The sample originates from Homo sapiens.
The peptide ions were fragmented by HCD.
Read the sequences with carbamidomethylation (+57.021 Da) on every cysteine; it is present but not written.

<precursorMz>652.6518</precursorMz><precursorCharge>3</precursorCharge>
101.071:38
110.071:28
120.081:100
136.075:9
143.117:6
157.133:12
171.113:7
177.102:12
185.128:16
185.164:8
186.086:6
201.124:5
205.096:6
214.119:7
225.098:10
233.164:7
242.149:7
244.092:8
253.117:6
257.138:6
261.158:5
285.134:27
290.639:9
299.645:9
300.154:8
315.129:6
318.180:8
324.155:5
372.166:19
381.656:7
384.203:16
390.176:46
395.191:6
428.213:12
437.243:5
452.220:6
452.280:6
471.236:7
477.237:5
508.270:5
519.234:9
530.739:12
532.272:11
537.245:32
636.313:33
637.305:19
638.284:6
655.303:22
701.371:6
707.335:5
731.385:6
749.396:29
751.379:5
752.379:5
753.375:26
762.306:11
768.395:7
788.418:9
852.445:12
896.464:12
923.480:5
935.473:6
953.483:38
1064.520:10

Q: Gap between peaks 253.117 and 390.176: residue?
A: A residue mass of 137.059, that of histidine (H), matches the observed gap of 137.059.

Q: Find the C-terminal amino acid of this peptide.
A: That is phenylalanine (F).

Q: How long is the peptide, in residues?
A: It has 17 residues.

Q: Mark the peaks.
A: 253.117 is y2 +SF, 390.176 is y3 +H, 537.245 is y4 +F, 636.313 is y5 +V, 749.396 is y6 +L, 896.464 is y7 +F, 953.483 is y8 +G, 201.124 is b2 +LS, 762.306 is b7, 372.166 is y3-H2O, 519.234 is y4-H2O, 731.385 is y6-H2O, 935.473 is y8-H2O, 1064.520 is y9-NH3, 532.272 is y9-H2O²⁺, 143.117 is int(GL-CO), 171.113 is int(GL), 177.102 is int(GF-CO), 186.086 is int(QG), 205.096 is int(GF), 225.098 is int(HS), 233.164 is int(FL-CO), 242.149 is int(LQ), 244.092 is int(DQ), 257.138 is int(FH-CO), 261.158 is int(FL), 285.134 is int(FH), 318.180 is int(GFL), 384.203 is int(VFH), 471.236 is int(VFHS), 101.071 is immonium Q, 110.071 is immonium H, 120.081 is immonium F

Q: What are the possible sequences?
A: LSDQCTGLQGFLVFHSF (99%)

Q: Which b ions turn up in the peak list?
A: b2 and b7.

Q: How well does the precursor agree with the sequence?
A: Against the calculated m/z of 652.6489, the error is +4.5 ppm.